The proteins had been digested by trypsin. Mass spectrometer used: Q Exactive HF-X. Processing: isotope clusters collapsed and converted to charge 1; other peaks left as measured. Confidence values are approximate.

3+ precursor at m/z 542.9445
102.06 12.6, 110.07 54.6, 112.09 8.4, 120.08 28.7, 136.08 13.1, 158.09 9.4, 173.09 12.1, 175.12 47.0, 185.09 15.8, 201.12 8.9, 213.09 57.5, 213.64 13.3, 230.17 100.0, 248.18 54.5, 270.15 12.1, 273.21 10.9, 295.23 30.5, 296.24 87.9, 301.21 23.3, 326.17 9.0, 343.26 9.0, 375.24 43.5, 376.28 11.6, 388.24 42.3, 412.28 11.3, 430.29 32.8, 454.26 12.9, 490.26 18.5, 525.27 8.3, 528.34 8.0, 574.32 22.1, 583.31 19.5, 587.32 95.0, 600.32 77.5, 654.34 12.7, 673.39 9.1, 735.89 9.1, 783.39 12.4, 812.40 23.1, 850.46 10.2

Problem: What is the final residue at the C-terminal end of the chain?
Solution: Arginine (R).

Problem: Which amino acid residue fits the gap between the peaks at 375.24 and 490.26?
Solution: The residue mass of aspartate (D) is 115.03, which matches the gap of 115.02.

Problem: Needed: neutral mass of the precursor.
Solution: A neutral mass of 1625.812 Da follows from (m/z − 1.00728) × 3.

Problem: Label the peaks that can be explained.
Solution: y1 +R = 175.12; y3 +LS = 375.24; y4 +D = 490.26; y5 +P = 587.32; b1 +[+229.1629]-A = 301.21; b2 +S = 388.24; b4 +PD = 600.32; b6 +PD = 812.40; y1-NH3 = 158.09; a1 = 273.21; PDL internal = 326.17; imm R-NH3 = 112.09; cleaved tag = 230.17

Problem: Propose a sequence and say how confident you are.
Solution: [+229.1629]-ASPDPDLDPDLSR
Estimated confidence: 99%

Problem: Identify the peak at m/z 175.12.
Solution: Ion y1 is the peak at m/z 175.12: the last residue (R), charge 1+.

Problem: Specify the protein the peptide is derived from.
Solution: 2-(3-amino-3-carboxypropyl)histidine synthase subunit 2 (DPH2, Q9BQC3), residues 224 to 236.